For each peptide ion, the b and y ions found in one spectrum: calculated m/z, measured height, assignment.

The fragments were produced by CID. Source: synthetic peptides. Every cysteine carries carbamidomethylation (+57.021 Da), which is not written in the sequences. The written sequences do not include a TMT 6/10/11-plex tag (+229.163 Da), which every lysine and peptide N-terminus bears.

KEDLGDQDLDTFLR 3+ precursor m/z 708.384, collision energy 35
[294.218, 1] "b1++"
[358.739, 7] "b2++"
[416.252, 87] "b3++"
[435.271, 2] "y3"
[472.794, 8] "b4++"
[536.319, 52] "y4"
[558.819, 100] "b6++"
[587.428, 1] "b1"
[622.848, 6] "b7++"
[651.346, 4] "y5"
[680.361, 70] "b8++"
[736.904, 5] "b9++"
[764.430, 26] "y6"
[794.417, 54] "b10++"
[831.498, 5] "b3"
[844.941, 11] "b11++"
[879.457, 5] "y7"
[918.475, 6] "b12++"
[944.582, 1] "b4"
[975.017, 13] "b13++"
[1007.516, 20] "y8"
[1116.630, 2] "b6"
[1122.543, 2] "y9"
[1179.564, 5] "y10"
[1292.648, 17] "y11"
[1407.675, 2] "y12"

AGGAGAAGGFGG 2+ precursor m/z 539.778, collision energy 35
[280.129, 21] "y3"
[301.207, 4] "b1"
[337.151, 12] "y4"
[394.172, 38] "y5"
[465.209, 42] "y6"
[486.287, 12] "b4"
[593.268, 8] "y8"
[614.346, 46] "b6"
[685.383, 75] "b7"
[721.326, 8] "y10"
[742.405, 21] "b8"
[778.348, 8] "y11"
[799.426, 100] "b9"
[946.494, 4] "b10"

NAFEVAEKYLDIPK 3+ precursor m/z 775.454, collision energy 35
[344.213, 1] "b1"
[376.276, 29] "y1"
[473.328, 28] "y2"
[489.297, 7] "y6++"
[562.319, 4] "b3"
[586.413, 29] "y3"
[667.926, 14] "y7++"
[674.387, 11] "b8++"
[691.361, 3] "b4"
[701.440, 9] "y4"
[732.447, 16] "y8++"
[767.966, 9] "y9++"
[790.430, 23] "b5"
[812.461, 10] "b10++"
[814.524, 5] "y5"
[817.500, 4] "y10++"
[861.467, 9] "b6"
[869.974, 100] "b11++"
[926.516, 24] "b12++"
[955.556, 2] "y12++"
[975.043, 8] "b13++"
[977.587, 5] "y6"
[990.509, 13] "b7"

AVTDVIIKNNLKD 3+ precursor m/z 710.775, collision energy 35
[301.207, 13] "b1"
[400.276, 14] "b2"
[491.303, 14] "y2"
[501.323, 9] "b3"
[595.369, 24] "y6++"
[604.387, 8] "y3"
[616.350, 91] "b4"
[649.926, 47] "b8++"
[651.911, 36] "y7++"
[715.419, 16] "b5"
[718.430, 8] "y4"
[757.987, 100] "y9++"
[763.969, 30] "b10++"
[815.501, 18] "y10++"
[820.511, 21] "b11++"
[828.503, 30] "b6"
[832.473, 29] "y5"
[866.024, 38] "y11++"
[915.559, 36] "y12++"
[941.587, 13] "b7"
[1189.730, 9] "y6"
[1298.845, 3] "b8"
[1302.815, 3] "y7"

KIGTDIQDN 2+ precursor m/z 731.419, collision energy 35
[429.794, 1] "b4++"
[487.308, 42] "b5++"
[489.230, 1] "y4"
[543.850, 11] "b6++"
[587.428, 6] "b1"
[607.879, 17] "b7++"
[665.393, 100] "b8++"
[700.512, 5] "b2"
[858.581, 2] "b4"
[875.411, 2] "y8"
[973.608, 7] "b5"
[1086.692, 5] "b6"
[1214.751, 1] "b7"

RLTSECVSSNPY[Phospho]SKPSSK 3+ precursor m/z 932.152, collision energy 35
[344.221, 2] "b4++"
[376.276, 13] "y1"
[386.271, 6] "b1"
[408.742, 2] "b5++"
[463.308, 11] "y2"
[488.758, 5] "b6++"
[499.355, 5] "b2"
[502.829, 12] "y5++"
[538.292, 5] "b7++"
[546.345, 10] "y6++"
[550.340, 5] "y3"
[600.403, 5] "b3"
[625.324, 4] "b9++"
[647.393, 72] "y4"
[667.860, 23] "y7++"
[682.346, 26] "b10++"
[687.435, 9] "b4"
[716.386, 100] "y8++"
[730.872, 11] "b11++"
[773.408, 23] "y9++"
[816.478, 28] "b5"
[852.387, 39] "b12++"
[860.440, 43] "y11++"
[895.903, 39] "b13++"
[909.974, 31] "y12++"
[976.508, 9] "b6"
[989.989, 9] "y13++"
[1004.650, 5] "y5"
[1054.510, 1] "y14++"
[1074.532, 39] "b14++"
[1075.577, 31] "b7"
[1091.682, 11] "y6"
[1098.026, 5] "y15++"
[1148.550, 7] "y16++"
[1162.609, 10] "b8"
[1166.574, 2] "b16++"
[1205.092, 21] "y17++"
[1249.641, 9] "b9"
[1334.712, 4] "y7"
[1363.684, 32] "b10"
[1431.765, 10] "y8"
[1719.872, 2] "y11"